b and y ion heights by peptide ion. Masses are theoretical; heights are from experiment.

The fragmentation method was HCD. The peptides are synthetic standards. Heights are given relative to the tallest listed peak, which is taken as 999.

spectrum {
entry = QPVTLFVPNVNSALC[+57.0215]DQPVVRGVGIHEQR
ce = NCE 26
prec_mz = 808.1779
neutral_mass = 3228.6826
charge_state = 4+
| m/e | INTENSITY | label |
| --- | --- | --- |
| 175.1190 | 34 | y1+ |
| 226.1186 | 21 | b2+ |
| 303.1775 | 67 | y2+ |
| 325.1870 | 25 | b3+ |
| 384.2195 | 16 | y10+++ |
| 426.2347 | 124 | b4+ |
| 526.2914 | 57 | y9++ |
| 539.3188 | 107 | b5+ |
| 569.2791 | 17 | y4+ |
| 583.9653 | 57 | y15+++ |
| 621.6600 | 77 | y16+++ |
| 625.3598 | 15 | y11++ |
| 645.3390 | 33 | y17+++ |
| 673.8862 | 225 | y12++ |
| 686.3872 | 185 | b6+ |
| 712.3640 | 40 | y19+++ |
| 737.9155 | 257 | y13++ |
| 739.3846 | 59 | y6+ |
| 745.3868 | 37 | y20+++ |
| 783.4011 | 38 | y21+++ |
| 785.4556 | 262 | b7+ |
| 795.4290 | 279 | y14++ |
| 815.7520 | 999 | y22+++ |
| 848.7748 | 180 | y23+++ |
| 875.4443 | 596 | y15++ |
| 931.9863 | 469 | y16++ |
| 933.4972 | 101 | b26+++ |
| 935.4923 | 49 | y25+++ |
| 967.5049 | 218 | y17++ |
| 996.5513 | 46 | b9+ |
| 1002.1977 | 76 | y27+++ |
| 1011.0209 | 242 | y18++ |
| 1068.0424 | 325 | y19++ |
| 1117.5765 | 64 | y20++ |
| 1174.5980 | 42 | y21++ |
| 1223.1244 | 550 | y22++ |
| 1272.6586 | 64 | y23++ |
| 1346.1929 | 41 | y24++ |
| 1402.7349 | 23 | y25++ |
}

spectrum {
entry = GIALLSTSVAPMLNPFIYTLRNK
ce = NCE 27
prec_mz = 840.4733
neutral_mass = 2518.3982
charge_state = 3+
| m/e | INTENSITY | label |
| --- | --- | --- |
| 171.1128 | 158 | b2+ |
| 242.1499 | 762 | b3+ |
| 261.1557 | 12 | y2+ |
| 355.2340 | 693 | b4+ |
| 417.2568 | 30 | y3+ |
| 468.3181 | 223 | b5+ |
| 530.3409 | 16 | y4+ |
| 555.3501 | 92 | b6+ |
| 576.3322 | 78 | y9++ |
| 631.3886 | 62 | y5+ |
| 633.3537 | 54 | y10++ |
| 656.3978 | 23 | b7+ |
| 689.8957 | 41 | y11++ |
| 743.4298 | 28 | b8+ |
| 755.4160 | 32 | y12++ |
| 794.4519 | 135 | y6+ |
| 803.9423 | 999 | y13++ |
| 839.4609 | 801 | y14++ |
| 888.9951 | 335 | y15++ |
| 907.5359 | 30 | y7+ |
| 913.5353 | 14 | b10+ |
| 932.5111 | 386 | y16++ |
| 983.0350 | 354 | y17++ |
| 1026.5510 | 924 | y18++ |
| 1054.6044 | 19 | y8+ |
| 1083.0930 | 383 | y19++ |
| 1139.6350 | 56 | y20++ |
| 1151.6571 | 213 | y9+ |
| 1175.1536 | 52 | y21++ |
| 1265.7001 | 108 | y10+ |
| 1378.7842 | 30 | y11+ |
| 1509.8246 | 15 | y12+ |
| 1606.8774 | 156 | y13+ |
| 1677.9146 | 34 | y14+ |
}

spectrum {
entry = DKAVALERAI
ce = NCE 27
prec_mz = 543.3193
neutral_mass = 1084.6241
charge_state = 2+
| m/e | INTENSITY | label |
| --- | --- | --- |
| 132.1019 | 7 | y1+ |
| 203.1390 | 13 | y2+ |
| 244.1292 | 399 | b2+ |
| 315.1663 | 350 | b3+ |
| 359.2401 | 61 | y3+ |
| 386.2398 | 92 | y7++ |
| 414.2347 | 344 | b4+ |
| 442.2534 | 66 | b8++ |
| 477.7720 | 118 | b9++ |
| 485.2718 | 101 | b5+ |
| 485.8058 | 306 | y9++ |
| 488.2827 | 154 | y4+ |
| 598.3559 | 59 | b6+ |
| 601.3668 | 316 | y5+ |
| 672.4039 | 999 | y6+ |
| 727.3985 | 16 | b7+ |
| 771.4723 | 653 | y7+ |
| 842.5094 | 858 | y8+ |
| 883.4996 | 6 | b8+ |
| 954.5367 | 6 | b9+ |
}

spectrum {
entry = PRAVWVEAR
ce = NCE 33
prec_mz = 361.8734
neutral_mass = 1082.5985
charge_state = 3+
| m/e | INTENSITY | label |
| --- | --- | --- |
| 127.5842 | 9 | b2++ |
| 163.1028 | 28 | b3++ |
| 175.1190 | 479 | y1+ |
| 212.6370 | 11 | b4++ |
| 237.6372 | 13 | y4++ |
| 246.1561 | 832 | y2+ |
| 254.1611 | 306 | b2+ |
| 305.6766 | 92 | b5++ |
| 325.1983 | 324 | b3+ |
| 355.2108 | 31 | b6++ |
| 375.1987 | 999 | y3+ |
| 424.2667 | 794 | b4+ |
| 474.2671 | 574 | y4+ |
| 493.7802 | 9 | y8++ |
| 610.3460 | 442 | b5+ |
| 660.3464 | 88 | y5+ |
| 709.4144 | 24 | b6+ |
}

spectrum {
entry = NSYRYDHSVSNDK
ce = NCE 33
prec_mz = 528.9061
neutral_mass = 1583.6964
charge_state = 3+
| m/e | INTENSITY | label |
| --- | --- | --- |
| 147.1128 | 592 | y1+ |
| 202.0822 | 276 | b2+ |
| 261.1270 | 11 | b4++ |
| 262.1397 | 327 | y2+ |
| 325.1612 | 12 | y6++ |
| 365.1456 | 25 | b3+ |
| 376.1827 | 192 | y3+ |
| 393.6907 | 307 | y7++ |
| 400.1721 | 32 | b6++ |
| 463.2147 | 806 | y4+ |
| 468.7016 | 594 | b7++ |
| 512.2176 | 681 | b8++ |
| 521.2466 | 92 | b4+ |
| 532.7358 | 57 | y9++ |
| 561.7518 | 75 | b9++ |
| 562.2831 | 569 | y5+ |
| 605.2678 | 101 | b10++ |
| 610.7864 | 65 | y10++ |
| 649.3151 | 999 | y6+ |
| 662.2892 | 69 | b11++ |
| 684.3100 | 139 | b5+ |
| 692.3180 | 204 | y11++ |
| 719.8027 | 201 | b12++ |
| 735.8340 | 239 | y12++ |
| 786.3741 | 88 | y7+ |
| 799.3369 | 781 | b6+ |
| 936.3959 | 92 | b7+ |
| 1023.4279 | 31 | b8+ |
| 1064.4644 | 12 | y9+ |
| 1122.4963 | 19 | b9+ |
}

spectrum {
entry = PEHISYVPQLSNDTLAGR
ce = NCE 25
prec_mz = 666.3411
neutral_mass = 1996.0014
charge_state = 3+
| m/e | INTENSITY | label |
| --- | --- | --- |
| 175.1190 | 18 | y1+ |
| 232.1404 | 63 | y2+ |
| 303.1775 | 74 | y3+ |
| 364.1616 | 74 | b3+ |
| 364.1741 | 74 | b6++ |
| 413.7083 | 63 | b7++ |
| 416.2616 | 65 | y4+ |
| 417.2092 | 17 | y8++ |
| 462.2347 | 47 | b8++ |
| 473.7513 | 65 | y9++ |
| 477.2456 | 87 | b4+ |
| 517.3093 | 119 | y5+ |
| 526.2640 | 201 | b9++ |
| 537.7805 | 19 | y10++ |
| 564.2776 | 57 | b5+ |
| 582.8060 | 83 | b10++ |
| 586.3069 | 999 | y11++ |
| 626.3220 | 38 | b11++ |
| 632.3362 | 125 | y6+ |
| 635.8411 | 39 | y12++ |
| 683.3435 | 40 | b12++ |
| 727.3409 | 211 | b6+ |
| 740.8570 | 24 | b13++ |
| 746.3792 | 233 | y7+ |
| 826.4094 | 731 | b7+ |
| 833.4112 | 490 | y8+ |
| 946.4952 | 229 | y9+ |
| 1051.5208 | 117 | b9+ |
| 1074.5538 | 58 | y10+ |
| 1164.6047 | 36 | b10+ |
| 1171.6066 | 93 | y11+ |
}

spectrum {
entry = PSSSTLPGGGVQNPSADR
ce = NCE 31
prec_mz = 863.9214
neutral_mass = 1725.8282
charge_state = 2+
| m/e | INTENSITY | label |
| --- | --- | --- |
| 175.1190 | 33 | y1+ |
| 185.0921 | 35 | b2+ |
| 272.1241 | 49 | b3+ |
| 290.1459 | 7 | y2+ |
| 359.1561 | 42 | b4+ |
| 361.1830 | 5 | y3+ |
| 460.2038 | 79 | b5+ |
| 529.2547 | 14 | y11++ |
| 573.2878 | 111 | b6+ |
| 577.7811 | 91 | y12++ |
| 634.3231 | 31 | y13++ |
| 659.3107 | 34 | y6+ |
| 670.3406 | 10 | b7+ |
| 727.3621 | 4 | b8+ |
| 784.3835 | 2 | b9+ |
| 787.3693 | 28 | y7+ |
| 841.4050 | 4 | b10+ |
| 886.4377 | 13 | y8+ |
| 940.4734 | 6 | b11+ |
| 943.4592 | 25 | y9+ |
| 1000.4807 | 28 | y10+ |
| 1057.5021 | 60 | y11+ |
| 1068.5320 | 5 | b12+ |
| 1154.5549 | 999 | y12+ |
| 1182.5750 | 11 | b13+ |
| 1267.6389 | 69 | y13+ |
| 1368.6866 | 33 | y14+ |
| 1455.7186 | 16 | y15+ |
| 1542.7507 | 15 | y16+ |
| 1552.7238 | 3 | b17+ |
| 1629.7827 | 7 | y17+ |
}

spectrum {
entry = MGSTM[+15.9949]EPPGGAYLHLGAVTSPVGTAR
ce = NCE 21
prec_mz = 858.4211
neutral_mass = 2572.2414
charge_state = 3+
| m/e | INTENSITY | label |
| --- | --- | --- |
| 175.1190 | 15 | y1+ |
| 276.1013 | 10 | b3+ |
| 377.1489 | 14 | b4+ |
| 524.1843 | 42 | b5+ |
| 600.3464 | 39 | y6+ |
| 633.3517 | 40 | y13++ |
| 653.2269 | 223 | b6+ |
| 687.3784 | 35 | y7+ |
| 689.8937 | 10 | y14++ |
| 723.3130 | 73 | b14++ |
| 750.2797 | 22 | b7+ |
| 771.4254 | 17 | y15++ |
| 779.8550 | 108 | b15++ |
| 788.4261 | 89 | y8+ |
| 806.9439 | 10 | y16++ |
| 808.3658 | 30 | b16++ |
| 835.4547 | 24 | y17++ |
| 843.8843 | 61 | b17++ |
| 863.9654 | 24 | y18++ |
| 887.4945 | 46 | y9+ |
| 893.4186 | 97 | b18++ |
| 912.4918 | 108 | y19++ |
| 943.9424 | 32 | b19++ |
| 958.5316 | 23 | y10+ |
| 961.0181 | 999 | y20++ |
| 987.4584 | 16 | b20++ |
| 1015.5531 | 97 | y11+ |
| 1025.5394 | 155 | y21++ |
| 1032.4125 | 29 | b11+ |
| 1099.0571 | 81 | y22++ |
| 1128.6372 | 41 | y12+ |
| 1149.5809 | 19 | y23++ |
| 1200.0721 | 8 | b25++ |
| 1221.6078 | 25 | y25++ |
| 1265.6960 | 13 | y13+ |
| 1308.5599 | 14 | b13+ |
}